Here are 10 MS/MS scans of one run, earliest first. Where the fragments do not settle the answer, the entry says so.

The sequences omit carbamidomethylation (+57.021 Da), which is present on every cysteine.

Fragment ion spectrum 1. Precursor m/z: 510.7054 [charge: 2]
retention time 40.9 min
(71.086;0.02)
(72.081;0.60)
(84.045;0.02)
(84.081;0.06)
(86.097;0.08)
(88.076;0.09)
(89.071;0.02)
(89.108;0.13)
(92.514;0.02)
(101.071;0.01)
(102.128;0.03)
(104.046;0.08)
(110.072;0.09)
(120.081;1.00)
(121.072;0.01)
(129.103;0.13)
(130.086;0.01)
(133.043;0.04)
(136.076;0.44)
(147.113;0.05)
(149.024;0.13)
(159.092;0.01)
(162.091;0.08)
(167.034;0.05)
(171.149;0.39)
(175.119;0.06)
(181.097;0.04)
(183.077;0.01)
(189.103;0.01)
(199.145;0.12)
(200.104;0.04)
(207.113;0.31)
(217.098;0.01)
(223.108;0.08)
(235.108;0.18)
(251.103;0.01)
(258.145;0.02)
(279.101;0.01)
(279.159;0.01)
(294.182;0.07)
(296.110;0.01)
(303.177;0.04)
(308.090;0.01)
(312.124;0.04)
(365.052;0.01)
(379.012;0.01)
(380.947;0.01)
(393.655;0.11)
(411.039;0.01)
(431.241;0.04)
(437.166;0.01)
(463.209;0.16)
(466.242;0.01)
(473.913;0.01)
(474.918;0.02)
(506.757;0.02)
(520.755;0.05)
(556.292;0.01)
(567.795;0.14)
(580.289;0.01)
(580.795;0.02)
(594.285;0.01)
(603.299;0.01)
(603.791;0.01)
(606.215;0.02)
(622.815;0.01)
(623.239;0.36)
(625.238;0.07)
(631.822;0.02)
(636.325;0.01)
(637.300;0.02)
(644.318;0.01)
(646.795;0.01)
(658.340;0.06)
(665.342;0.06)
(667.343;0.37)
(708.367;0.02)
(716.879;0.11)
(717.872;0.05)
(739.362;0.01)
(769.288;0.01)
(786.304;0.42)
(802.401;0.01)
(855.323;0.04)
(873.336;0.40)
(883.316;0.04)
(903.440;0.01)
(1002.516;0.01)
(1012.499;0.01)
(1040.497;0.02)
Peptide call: FSYCCQR - 99%
Monoisotopic mass: 1019.3953 Da
Matched peaks: y(1) (175.119) | y(2) (303.177) | y(3) (463.209) | y(4) (623.239) | y(4)++ (312.124) | y(5) (786.304) | y(5)++ (393.655) | y(6) (873.336) | y(6)++ (437.166) | b(2) (235.108) | y(4)-NH3 (606.215) | y(6)-H2O (855.323) | b(2)-H2O (217.098) | a(2) (207.113) | int(SY-CO) (223.108) | int(SY) (251.103) | immonium Q-NH3 (84.045) | immonium Q (101.071) | immonium F (120.081) | immonium C(cam) (133.043) | immonium Y (136.076)

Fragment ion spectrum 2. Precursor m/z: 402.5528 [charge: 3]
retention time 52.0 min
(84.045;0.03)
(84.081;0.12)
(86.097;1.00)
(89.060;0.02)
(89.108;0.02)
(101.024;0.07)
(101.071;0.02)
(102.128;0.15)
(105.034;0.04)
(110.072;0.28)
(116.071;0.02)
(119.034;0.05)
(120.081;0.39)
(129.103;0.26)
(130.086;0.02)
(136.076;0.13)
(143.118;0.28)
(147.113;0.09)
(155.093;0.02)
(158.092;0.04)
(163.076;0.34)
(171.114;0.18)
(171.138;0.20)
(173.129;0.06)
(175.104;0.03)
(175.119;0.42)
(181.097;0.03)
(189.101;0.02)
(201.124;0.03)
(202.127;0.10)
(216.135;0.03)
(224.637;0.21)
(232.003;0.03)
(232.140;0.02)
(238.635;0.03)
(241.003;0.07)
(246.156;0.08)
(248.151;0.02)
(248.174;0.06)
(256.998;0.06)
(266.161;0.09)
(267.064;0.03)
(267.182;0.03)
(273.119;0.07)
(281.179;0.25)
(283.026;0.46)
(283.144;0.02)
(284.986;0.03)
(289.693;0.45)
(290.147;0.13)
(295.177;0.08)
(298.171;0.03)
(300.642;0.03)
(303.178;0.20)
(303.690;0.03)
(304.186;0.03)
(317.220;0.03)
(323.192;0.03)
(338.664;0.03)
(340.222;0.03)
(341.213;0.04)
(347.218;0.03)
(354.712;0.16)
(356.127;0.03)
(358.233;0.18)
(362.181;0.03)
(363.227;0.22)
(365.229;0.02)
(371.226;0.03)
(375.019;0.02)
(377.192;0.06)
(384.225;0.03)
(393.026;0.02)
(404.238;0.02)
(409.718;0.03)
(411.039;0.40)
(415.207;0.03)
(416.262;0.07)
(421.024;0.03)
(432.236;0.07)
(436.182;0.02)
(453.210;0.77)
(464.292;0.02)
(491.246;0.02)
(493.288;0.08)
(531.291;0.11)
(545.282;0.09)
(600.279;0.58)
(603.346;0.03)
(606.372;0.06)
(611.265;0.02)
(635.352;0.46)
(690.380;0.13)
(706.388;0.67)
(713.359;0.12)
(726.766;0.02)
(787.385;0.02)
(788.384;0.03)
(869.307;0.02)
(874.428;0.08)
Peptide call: HKVQLFYDR - 99%
Monoisotopic mass: 1204.6353 Da
Matched peaks: y(1) (175.119) | y(2) (290.147) | y(3) (453.210) | y(4) (600.279) | y(4)++ (300.642) | y(5) (713.359) | b(2) (266.161) | b(3) (365.229) | b(4) (493.288) | b(5) (606.372) | b(5)++ (303.690) | y(1)-NH3 (158.092) | y(2)-NH3 (273.119) | y(3)-NH3 (436.182) | b(2)-H2O (248.151) | b(3)-H2O (347.218) | b(4)-NH3++ (238.635) | b(5)-NH3++ (295.177) | immonium Q-NH3 (84.045) | immonium K-NH3 (84.081) | immonium L/I (86.097) | immonium Q (101.071) | immonium H (110.072) | immonium F (120.081) | immonium Y (136.076)

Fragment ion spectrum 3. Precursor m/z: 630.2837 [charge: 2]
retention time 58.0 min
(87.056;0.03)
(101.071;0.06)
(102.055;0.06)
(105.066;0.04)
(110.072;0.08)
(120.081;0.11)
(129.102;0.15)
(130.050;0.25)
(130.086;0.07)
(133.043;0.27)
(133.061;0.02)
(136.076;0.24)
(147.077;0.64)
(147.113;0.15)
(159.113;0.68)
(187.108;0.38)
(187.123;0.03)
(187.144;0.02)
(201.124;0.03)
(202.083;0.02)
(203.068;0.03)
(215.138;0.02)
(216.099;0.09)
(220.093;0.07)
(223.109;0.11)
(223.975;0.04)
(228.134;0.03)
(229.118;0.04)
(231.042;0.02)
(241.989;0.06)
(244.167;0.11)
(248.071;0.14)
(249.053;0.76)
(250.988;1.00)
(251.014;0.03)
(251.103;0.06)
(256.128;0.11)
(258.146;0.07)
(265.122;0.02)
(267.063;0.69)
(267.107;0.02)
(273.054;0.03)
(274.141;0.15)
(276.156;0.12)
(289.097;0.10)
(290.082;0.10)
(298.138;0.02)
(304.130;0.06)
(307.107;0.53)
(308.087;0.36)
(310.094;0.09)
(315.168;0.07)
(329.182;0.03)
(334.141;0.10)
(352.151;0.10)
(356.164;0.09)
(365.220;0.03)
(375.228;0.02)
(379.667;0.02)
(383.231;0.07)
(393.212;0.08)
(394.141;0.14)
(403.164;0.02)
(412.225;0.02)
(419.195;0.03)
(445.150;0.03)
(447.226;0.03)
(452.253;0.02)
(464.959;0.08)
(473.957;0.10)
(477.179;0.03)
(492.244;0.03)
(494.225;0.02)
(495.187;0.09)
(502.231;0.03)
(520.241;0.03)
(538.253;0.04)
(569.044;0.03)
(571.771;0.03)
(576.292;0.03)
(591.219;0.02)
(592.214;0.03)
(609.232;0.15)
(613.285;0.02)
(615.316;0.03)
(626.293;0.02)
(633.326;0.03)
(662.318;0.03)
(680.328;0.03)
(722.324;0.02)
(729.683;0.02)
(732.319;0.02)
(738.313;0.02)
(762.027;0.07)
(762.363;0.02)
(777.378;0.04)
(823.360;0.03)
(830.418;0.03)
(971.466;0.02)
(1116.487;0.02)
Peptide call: SVSYTLNTSCQ - 99%
Monoisotopic mass: 1258.5500 Da
Matched peaks: y(1) (147.077) | y(2) (307.107) | y(3) (394.141) | y(4) (495.187) | y(5) (609.232) | y(6) (722.324) | y(7) (823.360) | b(2) (187.108) | b(3) (274.141) | b(5) (538.253) | y(1)-NH3 (130.050) | y(2)-H2O (289.097) | y(2)-NH3 (290.082) | y(4)-H2O (477.179) | y(5)-H2O (591.219) | y(5)-NH3 (592.214) | b(3)-H2O (256.128) | b(4)-H2O (419.195) | b(5)-H2O (520.241) | b(6)-H2O (633.326) | a(2) (159.113) | int(TLN) (329.182) | int(SYT-H2O) (334.141) | int(SYT) (352.151) | int(YTLN) (492.244) | immonium N (87.056) | immonium Q (101.071) | immonium C(cam) (133.043) | immonium Y (136.076)

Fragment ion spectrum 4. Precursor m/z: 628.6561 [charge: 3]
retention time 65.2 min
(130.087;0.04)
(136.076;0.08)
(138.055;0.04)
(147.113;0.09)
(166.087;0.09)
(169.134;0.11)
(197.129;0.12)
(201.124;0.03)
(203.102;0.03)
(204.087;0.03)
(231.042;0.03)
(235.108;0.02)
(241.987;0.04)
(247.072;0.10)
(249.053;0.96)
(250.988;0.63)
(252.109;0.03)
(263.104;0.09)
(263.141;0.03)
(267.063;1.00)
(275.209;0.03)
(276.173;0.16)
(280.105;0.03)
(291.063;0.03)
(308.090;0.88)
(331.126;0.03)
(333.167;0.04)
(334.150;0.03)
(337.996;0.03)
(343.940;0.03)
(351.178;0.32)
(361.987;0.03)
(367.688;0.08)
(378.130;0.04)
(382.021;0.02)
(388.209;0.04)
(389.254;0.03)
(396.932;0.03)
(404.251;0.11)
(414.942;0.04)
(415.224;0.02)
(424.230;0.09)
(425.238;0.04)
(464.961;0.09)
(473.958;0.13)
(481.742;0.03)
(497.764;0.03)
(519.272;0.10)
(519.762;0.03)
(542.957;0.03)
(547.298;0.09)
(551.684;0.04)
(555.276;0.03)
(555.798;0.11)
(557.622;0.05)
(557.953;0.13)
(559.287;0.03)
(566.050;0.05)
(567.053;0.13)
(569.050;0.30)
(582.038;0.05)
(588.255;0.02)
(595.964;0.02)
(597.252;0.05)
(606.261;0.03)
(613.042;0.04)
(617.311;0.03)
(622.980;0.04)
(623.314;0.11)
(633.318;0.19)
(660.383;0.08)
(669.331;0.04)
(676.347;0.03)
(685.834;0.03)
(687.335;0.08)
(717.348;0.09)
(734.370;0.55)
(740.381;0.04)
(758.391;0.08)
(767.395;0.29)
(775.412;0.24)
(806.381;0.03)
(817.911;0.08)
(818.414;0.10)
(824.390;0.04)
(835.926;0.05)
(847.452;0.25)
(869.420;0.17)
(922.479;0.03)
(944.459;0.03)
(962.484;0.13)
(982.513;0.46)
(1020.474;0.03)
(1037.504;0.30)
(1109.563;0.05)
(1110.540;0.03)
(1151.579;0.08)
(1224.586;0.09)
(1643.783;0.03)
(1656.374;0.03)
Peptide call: VNHPVIDFDLTNDKEK - 99%
Monoisotopic mass: 1882.9425 Da | Organism: Ixodes scapularis
Matched peaks: y(1) (147.113) | y(3) (404.251) | y(4) (519.272) | y(5) (633.318) | y(6) (734.370) | y(6)++ (367.688) | y(7) (847.452) | y(7)++ (424.230) | y(8) (962.484) | y(8)++ (481.742) | y(9) (1109.563) | y(9)++ (555.276) | y(10) (1224.586) | y(11)++ (669.331) | y(13)++ (767.395) | y(14)++ (835.926) | y(14)+++ (557.622) | b(3) (351.178) | b(5) (547.298) | b(6) (660.383) | b(7) (775.412) | b(7)++ (388.209) | b(8) (922.479) | b(9) (1037.504) | b(15)++ (869.420) | y(1)-NH3 (130.087) | y(6)-NH3 (717.348) | y(7)-H2O++ (415.224) | y(8)-H2O (944.459) | b(3)-H2O (333.167) | b(3)-NH3 (334.150) | b(7)-NH3 (758.391) | b(9)-NH3 (1020.474) | b(11)-H2O++ (617.311) | precursor-NH3+++ (622.980) | int(TND) (331.126) | int(DFD) (378.130) | int(PVID) (425.238) | int(PVIDFD) (687.335)

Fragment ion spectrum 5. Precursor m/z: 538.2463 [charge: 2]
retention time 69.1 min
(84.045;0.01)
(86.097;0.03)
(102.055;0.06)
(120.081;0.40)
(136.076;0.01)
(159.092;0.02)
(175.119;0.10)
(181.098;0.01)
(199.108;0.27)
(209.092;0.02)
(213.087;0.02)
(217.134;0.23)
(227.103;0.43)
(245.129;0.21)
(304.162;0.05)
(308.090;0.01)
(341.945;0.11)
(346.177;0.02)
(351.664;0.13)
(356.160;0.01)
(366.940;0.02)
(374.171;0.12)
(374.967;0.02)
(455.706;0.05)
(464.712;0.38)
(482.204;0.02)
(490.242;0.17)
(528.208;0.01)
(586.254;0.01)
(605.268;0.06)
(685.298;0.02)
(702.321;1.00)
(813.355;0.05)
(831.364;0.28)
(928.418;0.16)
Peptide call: FPEPDWER - 99%
Monoisotopic mass: 1074.4771 Da | Organism: Ixodes scapularis
Matched peaks: y(1) (175.119) | y(2) (304.162) | y(3) (490.242) | y(4) (605.268) | y(5) (702.321) | y(5)++ (351.664) | y(6) (831.364) | y(7) (928.418) | y(7)++ (464.712) | b(2) (245.129) | b(3) (374.171) | b(5) (586.254) | y(5)-NH3 (685.298) | y(6)-H2O (813.355) | y(7)-H2O++ (455.706) | b(3)-H2O (356.160) | a(2) (217.134) | a(3) (346.177) | int(PE-CO) (199.108) | int(PE-H2O) (209.092) | int(PD) (213.087) | int(PE) (227.103) | int(EPDW) (528.208) | immonium E-H2O (84.045) | immonium E (102.055) | immonium F (120.081) | immonium W (159.092)

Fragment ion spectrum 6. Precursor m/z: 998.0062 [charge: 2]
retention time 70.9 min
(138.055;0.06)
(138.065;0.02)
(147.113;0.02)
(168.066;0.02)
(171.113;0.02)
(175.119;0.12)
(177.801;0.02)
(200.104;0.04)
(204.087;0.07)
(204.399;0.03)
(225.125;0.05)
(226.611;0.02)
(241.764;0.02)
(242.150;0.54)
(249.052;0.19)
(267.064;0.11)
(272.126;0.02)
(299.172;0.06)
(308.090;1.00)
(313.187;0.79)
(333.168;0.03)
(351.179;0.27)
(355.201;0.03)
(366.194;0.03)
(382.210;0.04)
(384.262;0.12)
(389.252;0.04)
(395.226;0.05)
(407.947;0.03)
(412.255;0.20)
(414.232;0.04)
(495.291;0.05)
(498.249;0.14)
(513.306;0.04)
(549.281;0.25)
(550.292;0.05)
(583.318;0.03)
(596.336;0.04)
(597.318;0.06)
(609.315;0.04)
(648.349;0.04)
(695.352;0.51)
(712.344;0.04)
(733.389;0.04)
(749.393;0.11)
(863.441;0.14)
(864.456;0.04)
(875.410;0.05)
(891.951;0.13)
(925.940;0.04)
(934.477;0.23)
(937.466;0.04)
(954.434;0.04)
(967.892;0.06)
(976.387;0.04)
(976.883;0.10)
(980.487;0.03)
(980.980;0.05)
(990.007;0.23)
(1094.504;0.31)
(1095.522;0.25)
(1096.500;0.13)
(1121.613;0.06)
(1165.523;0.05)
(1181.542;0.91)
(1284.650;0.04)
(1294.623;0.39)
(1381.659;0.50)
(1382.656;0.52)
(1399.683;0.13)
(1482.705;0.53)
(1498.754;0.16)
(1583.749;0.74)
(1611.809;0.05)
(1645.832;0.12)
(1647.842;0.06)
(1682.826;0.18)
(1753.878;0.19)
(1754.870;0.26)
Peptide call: LQAVTTSLSCANTVCTLR - 99%
Monoisotopic mass: 1993.9925 Da | Organism: Ixodes scapularis
Matched peaks: y(1) (175.119) | y(3) (389.252) | y(4) (549.281) | y(5) (648.349) | y(6) (749.393) | y(7) (863.441) | y(8) (934.477) | y(9) (1094.504) | y(10) (1181.542) | y(11) (1294.623) | y(12) (1381.659) | y(13) (1482.705) | y(14) (1583.749) | y(15) (1682.826) | y(16) (1753.878) | b(2) (242.150) | b(3) (313.187) | b(4) (412.255) | b(5) (513.306) | b(2)-NH3 (225.125) | b(4)-NH3 (395.226) | b(5)-H2O (495.291) | b(6)-H2O (596.336) | b(6)-NH3 (597.318) | a(4) (384.262) | int(AV) (171.113) | int(QA) (200.104) | int(QAV) (299.172) | y(12) iso1 (1382.656) | y(16) iso1 (1754.870)
Probably mixed in: VNHFVDYFQLTNNKEK/2 at m/z 998.50, with y(1) (147.113) | b(3) (351.179) | b(4) (498.249) | b(6) (712.344) | y(6) (733.389) | b(7) (875.410) | y(11) (1399.683) | y(12) (1498.754) | y(13) (1645.832)

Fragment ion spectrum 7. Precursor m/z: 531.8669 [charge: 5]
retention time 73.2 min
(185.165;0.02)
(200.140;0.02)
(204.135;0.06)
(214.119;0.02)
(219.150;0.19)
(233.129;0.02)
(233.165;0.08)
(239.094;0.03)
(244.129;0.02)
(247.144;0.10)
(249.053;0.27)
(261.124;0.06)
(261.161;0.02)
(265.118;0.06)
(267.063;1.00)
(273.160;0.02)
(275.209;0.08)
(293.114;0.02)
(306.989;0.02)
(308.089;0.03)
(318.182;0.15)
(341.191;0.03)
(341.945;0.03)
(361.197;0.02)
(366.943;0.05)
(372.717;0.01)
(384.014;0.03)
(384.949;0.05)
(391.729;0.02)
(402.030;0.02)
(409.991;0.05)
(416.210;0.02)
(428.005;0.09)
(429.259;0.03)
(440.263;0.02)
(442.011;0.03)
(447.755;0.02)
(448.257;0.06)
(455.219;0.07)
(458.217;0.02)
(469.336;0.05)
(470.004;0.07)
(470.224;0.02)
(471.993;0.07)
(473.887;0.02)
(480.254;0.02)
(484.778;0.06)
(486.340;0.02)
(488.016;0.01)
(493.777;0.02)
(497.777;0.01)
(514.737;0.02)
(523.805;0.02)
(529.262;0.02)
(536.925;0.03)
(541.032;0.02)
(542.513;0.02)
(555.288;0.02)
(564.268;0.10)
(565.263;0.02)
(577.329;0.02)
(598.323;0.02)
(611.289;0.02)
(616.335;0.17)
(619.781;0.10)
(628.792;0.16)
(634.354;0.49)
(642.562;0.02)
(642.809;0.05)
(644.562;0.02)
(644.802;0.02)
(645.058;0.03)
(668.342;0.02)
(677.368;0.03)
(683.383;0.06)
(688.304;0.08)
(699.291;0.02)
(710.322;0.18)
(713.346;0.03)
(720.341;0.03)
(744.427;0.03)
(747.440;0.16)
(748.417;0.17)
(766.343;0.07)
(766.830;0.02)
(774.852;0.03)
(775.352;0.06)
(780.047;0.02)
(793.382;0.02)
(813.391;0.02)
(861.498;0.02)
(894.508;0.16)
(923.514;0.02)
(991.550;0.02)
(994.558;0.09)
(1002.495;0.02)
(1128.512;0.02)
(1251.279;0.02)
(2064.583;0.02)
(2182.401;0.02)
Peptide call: FVAGLNHLAALEYEDDDVKDVHGK - 99%
Monoisotopic mass: 2654.2976 Da | Organism: Ixodes scapularis
Matched peaks: y(2) (204.135) | y(3) (341.191) | y(4) (440.263) | y(5) (555.288) | y(6) (683.383) | y(7)++ (391.729) | y(10)++ (564.268) | y(11)++ (628.792) | y(12)++ (710.322) | y(12)+++ (473.887) | y(13)++ (774.852) | y(21)+++ (780.047) | b(2) (247.144) | b(3) (318.182) | b(9) (923.514) | b(10) (994.558) | b(10)++ (497.777) | y(11)-H2O++ (619.781) | y(13)-NH3++ (766.343) | b(7)-H2O++ (361.197) | b(15)-H2O++ (813.391) | a(2) (219.150) | int(KDVH) (480.254)

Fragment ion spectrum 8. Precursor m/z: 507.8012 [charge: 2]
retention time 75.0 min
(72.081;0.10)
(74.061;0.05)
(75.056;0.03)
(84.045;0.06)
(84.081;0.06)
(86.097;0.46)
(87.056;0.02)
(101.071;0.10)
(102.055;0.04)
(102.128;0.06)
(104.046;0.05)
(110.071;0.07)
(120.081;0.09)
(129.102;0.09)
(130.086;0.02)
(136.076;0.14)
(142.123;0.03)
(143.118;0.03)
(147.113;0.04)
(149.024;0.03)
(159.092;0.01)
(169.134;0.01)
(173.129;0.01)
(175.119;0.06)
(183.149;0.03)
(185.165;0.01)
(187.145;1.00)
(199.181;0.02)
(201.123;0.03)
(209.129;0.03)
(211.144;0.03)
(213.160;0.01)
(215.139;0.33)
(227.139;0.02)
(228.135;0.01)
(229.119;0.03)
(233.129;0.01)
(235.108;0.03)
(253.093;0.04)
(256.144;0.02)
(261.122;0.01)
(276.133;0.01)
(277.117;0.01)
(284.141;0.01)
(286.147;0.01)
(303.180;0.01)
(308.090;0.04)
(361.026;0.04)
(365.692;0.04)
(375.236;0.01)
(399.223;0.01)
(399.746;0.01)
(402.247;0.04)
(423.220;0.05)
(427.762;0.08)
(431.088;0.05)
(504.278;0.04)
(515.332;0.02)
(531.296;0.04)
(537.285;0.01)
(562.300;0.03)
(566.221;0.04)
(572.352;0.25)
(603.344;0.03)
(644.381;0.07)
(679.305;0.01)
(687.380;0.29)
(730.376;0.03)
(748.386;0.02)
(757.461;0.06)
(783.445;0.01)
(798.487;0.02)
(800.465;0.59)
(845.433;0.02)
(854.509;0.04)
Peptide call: TLLLDGVQR - 80% / TLLDLGVQR - 10%
Matched peaks under the best match: y(1) (175.119) | y(2) (303.180) | y(3) (402.247) | y(6) (687.380) | y(7) (800.465) | b(2) (215.139) | y(7)-NH3 (783.445) | a(1) (74.061) | a(2) (187.145) | int(LD-CO) (201.123) | int(VQ) (228.135) | int(LD) (229.119) | int(LLDG) (399.223) | immonium V (72.081) | immonium Q-NH3 (84.045) | immonium L/I (86.097) | immonium Q (101.071)

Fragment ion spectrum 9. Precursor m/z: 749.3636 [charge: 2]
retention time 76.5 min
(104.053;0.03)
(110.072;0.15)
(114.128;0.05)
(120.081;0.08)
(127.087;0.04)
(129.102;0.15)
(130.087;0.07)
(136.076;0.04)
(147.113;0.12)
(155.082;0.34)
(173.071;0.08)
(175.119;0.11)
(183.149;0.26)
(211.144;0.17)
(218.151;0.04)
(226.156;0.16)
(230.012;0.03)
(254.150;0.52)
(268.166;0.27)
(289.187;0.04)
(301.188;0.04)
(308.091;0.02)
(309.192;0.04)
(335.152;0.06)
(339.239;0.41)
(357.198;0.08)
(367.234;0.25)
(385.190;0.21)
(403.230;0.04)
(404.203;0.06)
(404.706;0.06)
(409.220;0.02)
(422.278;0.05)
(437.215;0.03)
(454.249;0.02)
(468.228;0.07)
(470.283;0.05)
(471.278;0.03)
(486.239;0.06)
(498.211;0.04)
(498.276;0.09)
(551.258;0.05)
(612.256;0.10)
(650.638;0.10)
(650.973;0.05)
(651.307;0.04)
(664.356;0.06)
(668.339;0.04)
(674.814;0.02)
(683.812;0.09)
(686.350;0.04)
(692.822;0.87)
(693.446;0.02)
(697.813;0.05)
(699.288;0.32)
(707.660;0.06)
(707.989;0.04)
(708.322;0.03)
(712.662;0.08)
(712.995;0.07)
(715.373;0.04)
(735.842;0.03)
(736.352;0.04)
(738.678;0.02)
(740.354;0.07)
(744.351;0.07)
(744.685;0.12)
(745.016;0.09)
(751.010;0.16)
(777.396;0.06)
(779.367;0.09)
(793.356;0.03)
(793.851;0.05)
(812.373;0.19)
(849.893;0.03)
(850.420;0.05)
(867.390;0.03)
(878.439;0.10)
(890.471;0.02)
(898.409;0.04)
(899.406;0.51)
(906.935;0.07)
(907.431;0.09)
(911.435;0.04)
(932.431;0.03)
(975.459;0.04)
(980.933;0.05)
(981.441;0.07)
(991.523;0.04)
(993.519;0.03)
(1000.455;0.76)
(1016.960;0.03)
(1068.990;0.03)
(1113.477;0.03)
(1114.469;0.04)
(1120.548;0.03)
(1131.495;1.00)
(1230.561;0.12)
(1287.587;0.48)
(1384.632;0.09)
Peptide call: LPGVMTSLSNYCR - 99%
Monoisotopic mass: 1496.7116 Da
Matched peaks: y(1) (175.119) | y(2) (335.152) | y(3) (498.211) | y(4) (612.256) | y(5) (699.288) | y(6) (812.373) | y(7) (899.406) | y(8) (1000.455) | y(9) (1131.495) | y(10) (1230.561) | y(11) (1287.587) | y(12) (1384.632) | y(12)++ (692.822) | b(2) (211.144) | b(3) (268.166) | b(4) (367.234) | b(5) (498.276) | b(7) (686.350) | y(9)-H2O (1113.477) | y(9)-NH3 (1114.469) | y(12)-H2O++ (683.812) | b(7)-H2O (668.339) | a(2) (183.149) | a(4) (339.239) | a(5) (470.283) | precursor-H2O++ (740.354) | int(PG-CO) (127.087) | int(PG) (155.082) | int(PGV) (254.150) | int(PGVM) (385.190) | int(PGVMT) (486.239) | immonium M (104.053) | immonium Y (136.076)

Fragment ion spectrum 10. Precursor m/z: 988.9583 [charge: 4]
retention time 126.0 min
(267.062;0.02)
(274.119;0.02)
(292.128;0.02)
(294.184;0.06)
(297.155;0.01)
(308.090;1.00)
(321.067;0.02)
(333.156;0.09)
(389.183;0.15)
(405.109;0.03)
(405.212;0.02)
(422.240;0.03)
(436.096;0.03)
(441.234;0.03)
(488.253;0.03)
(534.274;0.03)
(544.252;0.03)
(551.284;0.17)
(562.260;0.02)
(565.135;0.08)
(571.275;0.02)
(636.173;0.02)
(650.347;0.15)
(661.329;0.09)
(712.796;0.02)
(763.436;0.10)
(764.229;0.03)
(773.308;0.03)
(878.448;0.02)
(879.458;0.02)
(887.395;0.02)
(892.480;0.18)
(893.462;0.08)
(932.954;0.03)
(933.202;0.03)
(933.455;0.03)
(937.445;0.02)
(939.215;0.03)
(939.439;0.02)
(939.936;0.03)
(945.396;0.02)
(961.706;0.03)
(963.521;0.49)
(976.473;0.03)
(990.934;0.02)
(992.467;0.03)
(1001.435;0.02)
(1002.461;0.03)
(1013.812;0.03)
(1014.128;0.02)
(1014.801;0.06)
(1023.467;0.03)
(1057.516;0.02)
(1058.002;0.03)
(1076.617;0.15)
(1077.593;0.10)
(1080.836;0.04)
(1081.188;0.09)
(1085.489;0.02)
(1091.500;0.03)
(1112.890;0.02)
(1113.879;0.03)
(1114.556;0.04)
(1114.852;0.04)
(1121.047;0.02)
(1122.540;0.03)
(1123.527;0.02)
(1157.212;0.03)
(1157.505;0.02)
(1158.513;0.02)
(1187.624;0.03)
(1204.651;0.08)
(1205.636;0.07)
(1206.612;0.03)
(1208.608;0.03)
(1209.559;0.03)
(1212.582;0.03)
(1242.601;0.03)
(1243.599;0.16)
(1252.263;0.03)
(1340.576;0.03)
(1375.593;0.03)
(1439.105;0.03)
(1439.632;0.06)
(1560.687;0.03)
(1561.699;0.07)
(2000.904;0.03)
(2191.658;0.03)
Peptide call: NAFTQVCGDYFKEPTELLCCDEAQIAELVEQFK - 90%
Monoisotopic mass: 3951.8005 Da | Organism: Ixodes scapularis
Matched peaks: y(2) (294.184) | y(3) (422.240) | y(4) (551.284) | y(5) (650.347) | y(6) (763.436) | y(7) (892.480) | y(8) (963.521) | y(9) (1076.617) | y(10) (1204.651) | b(3) (333.156) | b(5) (562.260) | b(6) (661.329) | b(13) (1560.687) | b(17) (2000.904) | b(18)++ (1057.516) | b(24)++ (1439.105) | y(3)-NH3 (405.212) | y(10)-NH3 (1187.624) | b(5)-H2O (544.252) | int(CDE) (405.109) | int(CCD) (436.096) | int(PTEL) (441.234) | int(CCDE) (565.135)

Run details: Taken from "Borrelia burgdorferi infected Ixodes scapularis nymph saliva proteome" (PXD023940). Sample conditions: organism: Ixodes scapularis; material: saliva. Proteolysis was carried out with trypsin. Instrument for these spectra: Q Exactive.